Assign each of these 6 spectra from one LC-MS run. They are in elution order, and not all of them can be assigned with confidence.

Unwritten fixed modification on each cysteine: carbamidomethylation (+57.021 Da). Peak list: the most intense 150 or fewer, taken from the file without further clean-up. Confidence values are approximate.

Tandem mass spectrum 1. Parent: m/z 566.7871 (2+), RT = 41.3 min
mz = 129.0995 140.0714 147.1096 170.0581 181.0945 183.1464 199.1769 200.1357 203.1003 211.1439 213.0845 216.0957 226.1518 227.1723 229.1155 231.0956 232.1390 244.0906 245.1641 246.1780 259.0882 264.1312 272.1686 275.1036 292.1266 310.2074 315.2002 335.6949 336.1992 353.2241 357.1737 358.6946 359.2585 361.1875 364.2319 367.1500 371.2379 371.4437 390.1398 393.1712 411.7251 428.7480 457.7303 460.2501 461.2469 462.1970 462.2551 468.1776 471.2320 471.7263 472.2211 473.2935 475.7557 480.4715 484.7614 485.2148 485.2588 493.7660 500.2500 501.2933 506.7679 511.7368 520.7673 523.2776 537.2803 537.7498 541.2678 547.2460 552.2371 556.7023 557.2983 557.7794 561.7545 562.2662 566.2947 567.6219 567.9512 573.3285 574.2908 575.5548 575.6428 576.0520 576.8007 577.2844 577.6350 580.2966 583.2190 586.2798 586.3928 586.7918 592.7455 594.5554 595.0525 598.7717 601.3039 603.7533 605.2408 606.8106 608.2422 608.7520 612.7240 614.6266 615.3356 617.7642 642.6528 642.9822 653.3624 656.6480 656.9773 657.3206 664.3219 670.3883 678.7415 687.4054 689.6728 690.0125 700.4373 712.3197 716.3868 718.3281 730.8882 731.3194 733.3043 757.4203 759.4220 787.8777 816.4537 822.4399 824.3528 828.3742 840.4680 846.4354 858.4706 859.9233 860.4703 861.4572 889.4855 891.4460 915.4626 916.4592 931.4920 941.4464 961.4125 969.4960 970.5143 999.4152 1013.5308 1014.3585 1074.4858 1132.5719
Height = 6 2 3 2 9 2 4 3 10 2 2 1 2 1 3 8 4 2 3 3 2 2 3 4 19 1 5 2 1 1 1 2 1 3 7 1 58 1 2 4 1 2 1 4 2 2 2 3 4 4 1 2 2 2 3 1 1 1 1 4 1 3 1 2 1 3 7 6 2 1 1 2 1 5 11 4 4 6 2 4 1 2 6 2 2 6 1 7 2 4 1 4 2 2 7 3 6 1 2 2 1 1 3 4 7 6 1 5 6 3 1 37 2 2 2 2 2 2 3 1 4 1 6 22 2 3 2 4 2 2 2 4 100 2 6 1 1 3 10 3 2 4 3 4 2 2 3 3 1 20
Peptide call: NSDELLNTAR
ID confidence: 90%
Lower-ranked matches: none close
Mods: none
Monoisotopic mass: 1131.5520 Da
Intensity explained: 8%
Bond coverage: 4 of 9
Ion assignments: 335.6949 (y6-NH3 2+); 336.1992 (y6-NH3 2+ 13C); 457.7303 (y8-NH3 2+); 461.2469 (y4); 557.2983 (y5-NH3); 557.7794 (precursor-H2O 2+); 670.3883 (y6-NH3); 687.4054 (y6); 816.4537 (y7); 931.4920 (y8)

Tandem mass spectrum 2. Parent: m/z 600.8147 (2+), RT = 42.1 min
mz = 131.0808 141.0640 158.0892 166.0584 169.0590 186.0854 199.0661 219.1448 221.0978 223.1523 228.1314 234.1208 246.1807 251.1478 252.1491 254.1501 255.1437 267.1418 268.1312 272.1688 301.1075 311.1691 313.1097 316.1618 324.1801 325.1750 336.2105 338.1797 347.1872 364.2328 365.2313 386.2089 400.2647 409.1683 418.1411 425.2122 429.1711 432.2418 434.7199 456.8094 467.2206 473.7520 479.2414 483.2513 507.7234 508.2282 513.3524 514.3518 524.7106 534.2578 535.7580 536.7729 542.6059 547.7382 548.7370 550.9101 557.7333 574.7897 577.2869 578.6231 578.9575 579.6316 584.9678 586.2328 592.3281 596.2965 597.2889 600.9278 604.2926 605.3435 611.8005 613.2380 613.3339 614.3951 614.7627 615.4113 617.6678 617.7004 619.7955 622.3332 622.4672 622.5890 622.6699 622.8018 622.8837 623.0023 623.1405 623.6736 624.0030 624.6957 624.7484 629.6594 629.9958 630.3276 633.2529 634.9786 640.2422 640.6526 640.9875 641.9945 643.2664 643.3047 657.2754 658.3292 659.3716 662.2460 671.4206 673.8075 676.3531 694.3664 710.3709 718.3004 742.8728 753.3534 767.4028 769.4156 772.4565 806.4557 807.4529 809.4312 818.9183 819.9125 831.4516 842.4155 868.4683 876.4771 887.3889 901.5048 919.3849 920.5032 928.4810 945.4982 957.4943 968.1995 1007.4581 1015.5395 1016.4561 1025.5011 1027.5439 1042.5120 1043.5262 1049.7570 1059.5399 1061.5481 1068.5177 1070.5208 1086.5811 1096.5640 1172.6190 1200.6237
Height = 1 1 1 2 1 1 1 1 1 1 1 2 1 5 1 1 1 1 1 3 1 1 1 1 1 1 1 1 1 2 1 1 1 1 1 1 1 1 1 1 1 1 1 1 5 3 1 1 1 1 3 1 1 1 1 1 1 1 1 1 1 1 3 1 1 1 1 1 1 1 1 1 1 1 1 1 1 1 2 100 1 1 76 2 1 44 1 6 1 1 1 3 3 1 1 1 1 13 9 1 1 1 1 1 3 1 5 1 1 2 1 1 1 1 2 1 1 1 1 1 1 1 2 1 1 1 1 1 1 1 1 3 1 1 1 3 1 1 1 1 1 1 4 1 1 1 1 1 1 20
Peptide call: NANEIINGEVK
ID confidence: 90%
Lower-ranked matches: none close
Mods: none
Monoisotopic mass: 1199.6146 Da
Intensity explained: 8%
Bond coverage: 7 of 10
Ion assignments: 169.0590 (b2-NH3); 186.0854 (b2); 246.1807 (y2); 429.1711 (b4); 432.2418 (y4); 659.3716 (y6); 772.4565 (y7); 901.5048 (y8); 1015.5395 (y9); 1086.5811 (y10); 1200.6237 (precursor)

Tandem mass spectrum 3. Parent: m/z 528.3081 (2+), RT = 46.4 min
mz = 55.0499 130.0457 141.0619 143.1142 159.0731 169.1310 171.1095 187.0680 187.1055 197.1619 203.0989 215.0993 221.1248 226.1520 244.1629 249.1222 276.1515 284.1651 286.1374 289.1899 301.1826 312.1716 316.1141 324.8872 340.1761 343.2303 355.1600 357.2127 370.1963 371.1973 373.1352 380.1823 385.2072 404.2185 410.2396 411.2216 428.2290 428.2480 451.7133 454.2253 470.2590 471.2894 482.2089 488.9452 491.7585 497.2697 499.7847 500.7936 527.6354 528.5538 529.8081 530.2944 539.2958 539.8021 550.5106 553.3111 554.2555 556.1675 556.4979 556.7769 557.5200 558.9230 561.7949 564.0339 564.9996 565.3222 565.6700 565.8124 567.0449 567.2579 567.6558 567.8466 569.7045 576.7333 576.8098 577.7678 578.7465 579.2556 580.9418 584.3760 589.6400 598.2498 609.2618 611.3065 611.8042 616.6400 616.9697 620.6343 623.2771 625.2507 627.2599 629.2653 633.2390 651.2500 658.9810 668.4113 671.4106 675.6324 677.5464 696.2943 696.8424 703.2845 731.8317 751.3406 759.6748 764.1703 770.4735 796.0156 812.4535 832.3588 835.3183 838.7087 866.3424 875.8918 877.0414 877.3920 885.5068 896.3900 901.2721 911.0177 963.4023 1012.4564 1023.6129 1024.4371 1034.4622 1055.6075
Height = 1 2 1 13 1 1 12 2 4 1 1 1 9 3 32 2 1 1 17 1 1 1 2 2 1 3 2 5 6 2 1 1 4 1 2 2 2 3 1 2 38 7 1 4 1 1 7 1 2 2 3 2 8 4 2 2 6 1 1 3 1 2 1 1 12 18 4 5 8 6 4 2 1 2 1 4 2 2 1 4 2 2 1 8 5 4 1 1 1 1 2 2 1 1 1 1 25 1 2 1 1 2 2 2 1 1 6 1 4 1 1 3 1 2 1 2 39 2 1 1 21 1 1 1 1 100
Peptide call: VADVSIGAVPK
ID confidence: 99%
Lower-ranked matches: none close
Mods: none
Monoisotopic mass: 1054.6023 Da
Intensity explained: 51%
Bond coverage: 7 of 10
Ion assignments: 171.1095 (b2); 226.1520 (y2-H2O); 244.1629 (y2); 286.1374 (b3); 343.2303 (y3); 357.2127 (a4); 385.2072 (b4); 454.2253 (b5-H2O); 470.2590 (y10-NH3 2+); 471.2894 (y5); 584.3760 (y6); 671.4106 (y7); 770.4735 (y8); 812.4535 (b9); 885.5068 (y9); 1055.6075 (precursor)

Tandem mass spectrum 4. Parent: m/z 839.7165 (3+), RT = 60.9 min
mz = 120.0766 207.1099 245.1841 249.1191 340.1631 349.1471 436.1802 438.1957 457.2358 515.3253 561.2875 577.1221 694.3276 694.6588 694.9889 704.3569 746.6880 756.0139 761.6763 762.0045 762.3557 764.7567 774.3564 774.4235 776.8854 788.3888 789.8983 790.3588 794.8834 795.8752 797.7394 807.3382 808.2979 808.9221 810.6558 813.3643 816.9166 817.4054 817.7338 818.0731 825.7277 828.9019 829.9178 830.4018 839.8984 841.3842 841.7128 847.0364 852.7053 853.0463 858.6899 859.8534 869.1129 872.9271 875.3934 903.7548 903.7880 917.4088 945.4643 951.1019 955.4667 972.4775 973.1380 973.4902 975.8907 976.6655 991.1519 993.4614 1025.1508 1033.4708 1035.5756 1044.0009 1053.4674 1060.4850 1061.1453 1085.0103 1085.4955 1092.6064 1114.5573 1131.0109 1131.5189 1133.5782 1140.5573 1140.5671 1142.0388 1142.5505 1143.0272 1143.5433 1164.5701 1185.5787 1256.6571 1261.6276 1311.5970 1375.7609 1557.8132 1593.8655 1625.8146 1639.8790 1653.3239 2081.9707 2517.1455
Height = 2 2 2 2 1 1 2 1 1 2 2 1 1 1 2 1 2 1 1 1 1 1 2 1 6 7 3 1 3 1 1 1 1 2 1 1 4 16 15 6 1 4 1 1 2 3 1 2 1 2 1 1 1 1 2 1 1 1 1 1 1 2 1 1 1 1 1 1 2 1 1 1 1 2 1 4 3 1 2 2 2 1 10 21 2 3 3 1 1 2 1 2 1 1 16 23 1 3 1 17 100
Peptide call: SFNSPYCEISFAAANTDASHLSK
ID confidence: 90%
Lower-ranked matches: none close
Mods: only the fixed ones
Monoisotopic mass: 2516.1278 Da
Intensity explained: 37%
Bond coverage: 6 of 22
Ion assignments: 207.1099 (a2); 349.1471 (b3); 436.1802 (b4); 955.4667 (y9-NH3); 972.4775 (y9); 1085.0103 (y20 2+); 1114.5573 (y11); 1142.0388 (y21 2+); 1142.5505 (y21 2+ 13C); 1185.5787 (y12); 2081.9707 (y19); 2517.1455 (precursor)

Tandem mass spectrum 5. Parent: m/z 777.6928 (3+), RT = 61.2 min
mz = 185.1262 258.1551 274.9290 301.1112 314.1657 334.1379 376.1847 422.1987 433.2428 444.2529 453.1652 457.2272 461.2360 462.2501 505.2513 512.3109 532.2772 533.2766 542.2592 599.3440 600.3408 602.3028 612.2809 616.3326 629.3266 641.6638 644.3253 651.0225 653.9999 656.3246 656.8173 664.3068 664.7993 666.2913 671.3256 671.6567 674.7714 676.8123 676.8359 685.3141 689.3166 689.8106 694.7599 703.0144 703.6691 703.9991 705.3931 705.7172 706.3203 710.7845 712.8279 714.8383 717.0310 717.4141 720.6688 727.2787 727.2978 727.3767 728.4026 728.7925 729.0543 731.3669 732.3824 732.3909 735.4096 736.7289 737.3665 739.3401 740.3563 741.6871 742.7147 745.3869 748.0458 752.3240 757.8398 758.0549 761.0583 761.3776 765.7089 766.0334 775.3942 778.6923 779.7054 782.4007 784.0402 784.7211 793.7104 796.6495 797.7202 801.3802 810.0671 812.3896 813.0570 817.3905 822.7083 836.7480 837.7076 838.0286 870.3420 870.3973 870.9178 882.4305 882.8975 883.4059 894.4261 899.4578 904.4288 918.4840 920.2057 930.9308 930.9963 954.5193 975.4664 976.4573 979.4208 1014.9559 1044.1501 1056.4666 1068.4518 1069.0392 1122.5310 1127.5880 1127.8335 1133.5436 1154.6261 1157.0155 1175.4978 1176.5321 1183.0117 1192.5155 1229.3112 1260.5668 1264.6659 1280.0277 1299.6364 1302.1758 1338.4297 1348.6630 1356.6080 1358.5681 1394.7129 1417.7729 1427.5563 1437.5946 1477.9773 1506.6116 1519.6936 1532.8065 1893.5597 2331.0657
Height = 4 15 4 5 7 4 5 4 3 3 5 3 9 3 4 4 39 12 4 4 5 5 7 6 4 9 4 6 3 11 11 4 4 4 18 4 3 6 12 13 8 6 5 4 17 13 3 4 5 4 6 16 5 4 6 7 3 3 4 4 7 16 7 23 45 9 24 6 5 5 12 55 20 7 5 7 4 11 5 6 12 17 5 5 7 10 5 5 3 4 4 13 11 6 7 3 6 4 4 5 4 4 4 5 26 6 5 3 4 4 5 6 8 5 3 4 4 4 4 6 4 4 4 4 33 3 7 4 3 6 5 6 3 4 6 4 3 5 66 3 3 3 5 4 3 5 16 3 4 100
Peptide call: NEGIQFQSAPDSYYDELAQR
ID confidence: 90%
Lower-ranked matches: none close
Mods: none
Monoisotopic mass: 2330.0451 Da
Intensity explained: 14%
Bond coverage: 9 of 19
Ion assignments: 301.1112 (b3); 542.2592 (b5); 616.3326 (y5); 671.3256 (b6-H2O); 689.3166 (b6); 731.3669 (y6); 757.8398 (y13 2+); 817.3905 (b7); 894.4261 (y7); 904.4288 (b8); 975.4664 (b9); 1356.6080 (y11)

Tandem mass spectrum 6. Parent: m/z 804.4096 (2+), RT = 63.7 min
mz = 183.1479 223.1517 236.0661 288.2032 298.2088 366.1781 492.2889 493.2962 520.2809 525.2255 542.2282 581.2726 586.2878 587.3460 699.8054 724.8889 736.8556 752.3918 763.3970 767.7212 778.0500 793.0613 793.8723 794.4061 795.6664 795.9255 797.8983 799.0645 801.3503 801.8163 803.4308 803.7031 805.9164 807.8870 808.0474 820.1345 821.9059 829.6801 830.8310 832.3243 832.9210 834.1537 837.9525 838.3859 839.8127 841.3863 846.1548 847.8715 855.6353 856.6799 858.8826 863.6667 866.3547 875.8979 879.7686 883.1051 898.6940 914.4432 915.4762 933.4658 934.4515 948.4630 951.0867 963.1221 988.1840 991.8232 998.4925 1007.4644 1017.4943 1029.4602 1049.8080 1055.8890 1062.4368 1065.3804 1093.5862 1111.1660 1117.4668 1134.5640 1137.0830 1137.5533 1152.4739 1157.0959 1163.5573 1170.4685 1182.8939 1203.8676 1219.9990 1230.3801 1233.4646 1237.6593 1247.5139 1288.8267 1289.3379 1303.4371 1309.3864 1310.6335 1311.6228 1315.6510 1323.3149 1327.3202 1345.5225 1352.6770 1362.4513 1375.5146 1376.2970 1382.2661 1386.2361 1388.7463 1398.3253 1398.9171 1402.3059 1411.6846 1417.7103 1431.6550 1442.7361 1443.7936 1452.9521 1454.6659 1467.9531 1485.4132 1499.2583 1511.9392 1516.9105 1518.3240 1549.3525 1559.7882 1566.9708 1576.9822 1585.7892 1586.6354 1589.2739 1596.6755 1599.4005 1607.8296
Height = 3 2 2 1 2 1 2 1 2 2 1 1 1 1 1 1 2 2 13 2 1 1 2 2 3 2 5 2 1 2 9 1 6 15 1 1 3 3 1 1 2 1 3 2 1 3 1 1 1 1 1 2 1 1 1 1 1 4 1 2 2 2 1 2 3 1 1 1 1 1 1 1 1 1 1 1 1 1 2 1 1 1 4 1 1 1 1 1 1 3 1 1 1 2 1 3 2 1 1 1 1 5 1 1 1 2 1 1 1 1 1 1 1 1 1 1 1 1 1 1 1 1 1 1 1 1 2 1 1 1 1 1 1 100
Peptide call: IALFETSGSDEGILR
ID confidence: 60%
Lower-ranked matches: other (40%)
Ion assignments: 288.2032 (y2); 298.2088 (b3); 587.3460 (y5); 933.4658 (y9); 1017.4943 (y10-NH3); 1163.5573 (y11); 1310.6335 (y12); 1607.8296 (precursor)

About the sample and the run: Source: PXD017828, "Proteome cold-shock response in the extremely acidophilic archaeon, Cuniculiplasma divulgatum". Sample species: Cuniculiplasma divulgatum. The study asks how the acidophilic archaeon Cuniculiplasma divulgatum responds to a short cold shock. Triplicate exponential cultures grown at 37 °C were split; one half was placed at 0 °C for 3 h while the other half stayed at 37 °C, and intracellular proteomes were compared by label-free quantification. Digestion: trypsin.